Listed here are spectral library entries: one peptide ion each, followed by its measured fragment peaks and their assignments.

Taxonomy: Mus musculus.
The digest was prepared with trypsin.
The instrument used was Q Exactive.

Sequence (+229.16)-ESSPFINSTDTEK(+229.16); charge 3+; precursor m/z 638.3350
add_peak(170.115, 3) add_peak(171.074, 4) add_peak(189.084, 4) add_peak(202.083, 8) [internal NS] add_peak(217.082, 5) [internal TD] add_peak(228.135, 7) [internal IN] add_peak(230.171, 12) [tag ion] add_peak(301.672, 6) add_peak(306.663, 7) add_peak(315.669, 12)
add_peak(352.195, 3) [y(4)-H2O++] add_peak(359.213, 5) [b(1)] add_peak(376.276, 40) [y(1)] add_peak(389.204, 4) add_peak(402.719, 5) [y(5)-H2O++] add_peak(432.257, 10) add_peak(445.743, 4) add_peak(446.246, 8) [b(2)] add_peak(505.322, 28) [y(2)] add_peak(515.267, 13) [b(3)-H2O]
add_peak(533.278, 38) [b(3)] add_peak(537.278, 4) add_peak(537.775, 4) add_peak(546.284, 3) add_peak(606.367, 41) [y(3)] add_peak(703.383, 8) [y(4)-H2O] add_peak(721.394, 39) [y(4)] add_peak(749.405, 19) [a(5)] add_peak(776.398, 5) add_peak(777.399, 100) [b(5)]
add_peak(804.431, 4) [y(5)-H2O] add_peak(822.442, 15) [y(5)] add_peak(844.463, 6) add_peak(862.488, 8) [a(6)] add_peak(873.453, 5) add_peak(890.484, 28) [b(6)] add_peak(909.473, 11) [y(6)] add_peak(1004.526, 9) [b(7)] add_peak(1006.510, 6) add_peak(1023.518, 10) [y(7)]
How sure: firm

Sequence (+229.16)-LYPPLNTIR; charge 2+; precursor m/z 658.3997
add_peak(158.093, 5) [y(1)-NH3] add_peak(175.119, 47) [y(1)] add_peak(176.159, 5) add_peak(230.170, 91) [tag ion] add_peak(259.074, 5) add_peak(271.177, 6) [y(2)-NH3] add_peak(288.204, 6) [y(2)] add_peak(302.189, 9) add_peak(315.259, 44) [a(1)] add_peak(343.254, 100) [b(1)]
add_peak(350.715, 12) add_peak(376.276, 11) add_peak(405.745, 5) [y(7)++] add_peak(407.257, 5) add_peak(456.343, 6) add_peak(478.322, 15) [a(2)] add_peak(486.268, 6) [y(4)-NH3] add_peak(506.318, 83) [b(2)] add_peak(514.805, 6) add_peak(523.288, 6) [internal PPLNT]
add_peak(543.372, 5) add_peak(603.372, 5) [b(3)] add_peak(636.388, 12) add_peak(649.402, 9) [precursor-H2O++] add_peak(649.898, 12) [precursor-H2O++ isotope] add_peak(713.432, 9) [y(6)] add_peak(793.464, 14) [y(7)-NH3] add_peak(810.484, 89) [y(7)] add_peak(813.507, 16) [b(5)] add_peak(927.555, 9) [b(6)]
add_peak(971.557, 9) add_peak(973.550, 49) [y(8)] add_peak(1028.598, 9) [b(7)] add_peak(1086.636, 18) add_peak(1141.665, 6) add_peak(1142.659, 8) add_peak(1156.696, 6) add_peak(1157.683, 24) add_peak(1158.677, 50) add_peak(1159.681, 51)
How sure: firm

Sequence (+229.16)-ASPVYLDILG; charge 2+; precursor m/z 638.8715
add_peak(119.049, 1) add_peak(136.076, 53) [imm. Y] add_peak(152.070, 1) add_peak(166.086, 2) add_peak(180.102, 3) add_peak(189.123, 13) [y(2)] add_peak(199.180, 3) [internal IL-CO] add_peak(201.123, 7) [internal LD-CO] add_peak(227.175, 2) [internal IL] add_peak(229.118, 14) [internal LD]
add_peak(229.152, 5) add_peak(230.170, 3) [tag ion] add_peak(243.149, 5) add_peak(249.160, 7) [internal YL-CO] add_peak(273.212, 1) [a(1)] add_peak(277.154, 7) [internal YL] add_peak(292.683, 2) add_peak(301.207, 4) [b(1)] add_peak(320.196, 1) add_peak(342.202, 2) [internal LDI]
add_peak(374.215, 14) add_peak(388.239, 13) [b(2)] add_peak(392.181, 31) [internal YLD] add_peak(430.757, 6) add_peak(455.285, 1) [internal LDIL] add_peak(514.339, 8) add_peak(556.364, 7) [a(4)] add_peak(583.358, 3) add_peak(584.360, 88) [b(4)] add_peak(588.301, 2) [internal PVYLD]
add_peak(670.412, 1) add_peak(675.337, 1) add_peak(719.427, 5) [a(5)] add_peak(746.420, 2) add_peak(747.423, 59) [b(5)] add_peak(817.383, 1) add_peak(860.505, 6) [b(6)] add_peak(974.535, 3) add_peak(975.533, 100) [b(7)] add_peak(1088.618, 7) [b(8)]
How sure: firm

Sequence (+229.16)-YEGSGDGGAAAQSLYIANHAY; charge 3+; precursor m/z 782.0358
add_peak(101.071, 15) [imm. Q] add_peak(110.072, 23) [imm. H] add_peak(133.086, 49) add_peak(136.076, 26) [imm. Y] add_peak(143.082, 16) [internal AA] add_peak(177.112, 14) add_peak(198.088, 18) add_peak(200.103, 23) [internal AQ] add_peak(209.104, 17) [internal HA] add_peak(252.111, 15) [internal NH]
add_peak(269.124, 16) add_peak(323.147, 30) [internal ANH] add_peak(390.177, 38) [y(3)] add_peak(394.184, 20) [internal ANHA] add_peak(439.199, 16) add_peak(448.204, 30) add_peak(467.710, 38) add_peak(476.714, 100) add_peak(503.228, 23) add_peak(504.222, 24) [y(4)]
add_peak(512.233, 84) add_peak(522.277, 23) [b(2)] add_peak(547.752, 47) add_peak(575.257, 38) [y(5)] add_peak(579.297, 15) [b(3)] add_peak(583.272, 15) add_peak(587.861, 71) add_peak(666.330, 19) [b(4)] add_peak(681.811, 23) add_peak(688.341, 33) [y(6)]
add_peak(690.815, 18) add_peak(838.378, 39) [b(6)] add_peak(851.406, 40) [y(7)] add_peak(952.422, 91) [b(8)] add_peak(964.486, 18) [y(8)] add_peak(1023.458, 62) [b(9)] add_peak(1051.521, 31) [y(9)] add_peak(1094.498, 47) [b(10)] add_peak(1162.555, 14) [y(10)-NH3] add_peak(1165.536, 34) [b(11)]
How sure: firm

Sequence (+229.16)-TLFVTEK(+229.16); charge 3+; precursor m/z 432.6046
add_peak(102.055, 4) [imm. E] add_peak(111.044, 4) add_peak(120.081, 35) [imm. F] add_peak(133.086, 19) add_peak(155.070, 4) add_peak(173.079, 9) add_peak(201.124, 6) [internal VT] add_peak(203.103, 10) [internal TE-CO] add_peak(208.953, 7) add_peak(210.950, 9)
add_peak(217.105, 11) add_peak(230.171, 21) [tag ion] add_peak(231.099, 5) [internal TE] add_peak(244.158, 9) [y(2)-H2O++] add_peak(248.181, 4) add_peak(261.132, 10) add_peak(303.688, 5) [y(3)++] add_peak(305.157, 11) add_peak(331.219, 16) [b(1)] add_peak(349.184, 14)
add_peak(376.276, 72) [y(1)] add_peak(393.209, 8) add_peak(416.306, 7) [a(2)] add_peak(444.303, 60) [b(2)] add_peak(487.310, 8) [y(2)-H2O] add_peak(505.319, 47) [y(2)] add_peak(521.256, 4) add_peak(563.376, 15) [a(3)] add_peak(565.288, 5) add_peak(591.371, 100) [b(3)]
add_peak(606.367, 56) [y(3)] add_peak(609.306, 5) add_peak(627.320, 9) add_peak(662.443, 4) [a(4)] add_peak(671.348, 20) add_peak(690.441, 21) [b(4)] add_peak(715.374, 27) add_peak(759.402, 12) add_peak(773.472, 4) [b(5)-H2O] add_peak(847.450, 11)
How sure: firm